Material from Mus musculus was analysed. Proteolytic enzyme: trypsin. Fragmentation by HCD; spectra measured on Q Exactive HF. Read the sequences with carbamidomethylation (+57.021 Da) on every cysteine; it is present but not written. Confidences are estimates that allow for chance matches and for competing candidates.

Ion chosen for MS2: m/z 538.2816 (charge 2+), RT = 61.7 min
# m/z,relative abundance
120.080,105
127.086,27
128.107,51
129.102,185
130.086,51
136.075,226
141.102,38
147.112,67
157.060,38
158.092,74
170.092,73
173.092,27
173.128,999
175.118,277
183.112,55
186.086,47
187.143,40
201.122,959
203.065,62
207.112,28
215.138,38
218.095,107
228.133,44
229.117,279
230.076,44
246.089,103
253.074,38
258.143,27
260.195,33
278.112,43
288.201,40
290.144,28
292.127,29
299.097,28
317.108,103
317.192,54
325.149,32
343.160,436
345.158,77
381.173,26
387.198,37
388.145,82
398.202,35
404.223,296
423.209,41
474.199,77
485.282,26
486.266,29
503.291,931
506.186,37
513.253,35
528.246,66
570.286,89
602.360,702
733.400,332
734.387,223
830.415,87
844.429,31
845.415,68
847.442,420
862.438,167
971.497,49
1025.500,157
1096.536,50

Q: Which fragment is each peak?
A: y1 (175.118), y3 (317.192), y4 (404.223), y5 (503.291), y6 (602.360), y7 (733.400), y8 (847.442), b2 (229.117), b3 (343.160), b4 (474.199), y1-NH3 (158.092), y4-NH3 (387.198), y5-H2O (485.282), y5-NH3 (486.266), b3-H2O (325.149), a2 (201.122), int. NM-CO (218.095), int. LN (228.133), int. NM (246.089), int. VSA (258.143), int. NMV (345.158)

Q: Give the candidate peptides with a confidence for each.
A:
- DLNMVVSAAR, very high

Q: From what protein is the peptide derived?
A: Titin (Ttn, A2ASS6), residues 33322 to 33331.

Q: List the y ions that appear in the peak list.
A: y1, y3, y4, y5, y6, y7 and y8.

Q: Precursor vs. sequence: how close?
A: The theoretical m/z is 538.2819, which gives an error of -0.5 ppm.